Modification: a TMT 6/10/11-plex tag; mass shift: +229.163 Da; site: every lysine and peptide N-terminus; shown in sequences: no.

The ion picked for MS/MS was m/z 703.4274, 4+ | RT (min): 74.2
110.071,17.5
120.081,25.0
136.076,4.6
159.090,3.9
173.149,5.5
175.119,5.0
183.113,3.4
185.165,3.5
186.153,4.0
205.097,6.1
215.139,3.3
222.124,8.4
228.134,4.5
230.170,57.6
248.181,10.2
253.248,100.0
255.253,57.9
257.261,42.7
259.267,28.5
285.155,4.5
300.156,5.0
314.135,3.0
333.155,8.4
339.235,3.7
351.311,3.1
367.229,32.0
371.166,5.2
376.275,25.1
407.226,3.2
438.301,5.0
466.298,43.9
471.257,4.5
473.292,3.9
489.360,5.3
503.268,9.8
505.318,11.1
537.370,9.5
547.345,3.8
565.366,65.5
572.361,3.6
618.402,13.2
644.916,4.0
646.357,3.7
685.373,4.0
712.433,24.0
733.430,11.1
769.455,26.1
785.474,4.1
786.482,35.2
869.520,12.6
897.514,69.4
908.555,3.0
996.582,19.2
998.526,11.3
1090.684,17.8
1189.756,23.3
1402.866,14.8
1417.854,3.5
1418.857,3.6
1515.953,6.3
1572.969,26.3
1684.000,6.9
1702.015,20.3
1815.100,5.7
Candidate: HVVFGQVIEGLNVVKDIEK - almost certain
Calculated monoisotopic mass: 2809.6674 Da; Precursor error: +4.6 ppm; Share of listed intensity explained: 62%; Backbone bonds with an ion: 18 of 18; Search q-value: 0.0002; Measured neutral mass: 2809.680 Da; Stretches of unproven order: none
Annotation:
110.071,17.5 <immonium H>
120.081,25.0 <immonium F>
136.076,4.6 <unassigned>
159.090,3.9 <unassigned>
173.149,5.5 <unassigned>
175.119,5.0 <unassigned>
183.113,3.4 <unassigned>
185.165,3.5 <unassigned>
186.153,4.0 <unassigned>
205.097,6.1 <int. FG>
215.139,3.3 <unassigned>
222.124,8.4 <unassigned>
228.134,4.5 <int. QV>
230.170,57.6 <whole tag>
248.181,10.2 <unassigned>
253.248,100.0 <unassigned>
255.253,57.9 <unassigned>
257.261,42.7 <unassigned>
259.267,28.5 <unassigned>
285.155,4.5 <int. GQV>
300.156,5.0 <int. IEG>
314.135,3.0 <unassigned>
333.155,8.4 <int. FGQ>
339.235,3.7 <a1>
351.311,3.1 <unassigned>
367.229,32.0 <b1>
371.166,5.2 <unassigned>
376.275,25.1 <y1>
407.226,3.2 <unassigned>
438.301,5.0 <a2>
466.298,43.9 <b2>
471.257,4.5 <unassigned>
473.292,3.9 <int. KD>
489.360,5.3 <unassigned>
503.268,9.8 <unassigned>
505.318,11.1 <y2>
537.370,9.5 <a3>
547.345,3.8 <unassigned>
565.366,65.5 <b3>
572.361,3.6 <int. VKD>
618.402,13.2 <y3>
644.916,4.0 <y7++>
646.357,3.7 <unassigned>
685.373,4.0 <unassigned>
712.433,24.0 <b4>
733.430,11.1 <y4>
769.455,26.1 <b5>
785.474,4.1 <unassigned>
786.482,35.2 <unassigned>
869.520,12.6 <a6>
897.514,69.4 <b6>
908.555,3.0 <unassigned>
996.582,19.2 <b7>
998.526,11.3 <unassigned>
1090.684,17.8 <y5>
1189.756,23.3 <y6>
1402.866,14.8 <y8>
1417.854,3.5 <unassigned>
1418.857,3.6 <unassigned>
1515.953,6.3 <y9>
1572.969,26.3 <y10>
1684.000,6.9 <y11-H2O>
1702.015,20.3 <y11>
1815.100,5.7 <y12>

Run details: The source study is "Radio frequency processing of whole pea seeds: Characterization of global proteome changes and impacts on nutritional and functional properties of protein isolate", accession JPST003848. The sample comes from Lathyrus oleraceus subsp. oleraceus. Sample details: material: seed protein isolate. Proteolysis: trypsin. Instrument | Q Exactive.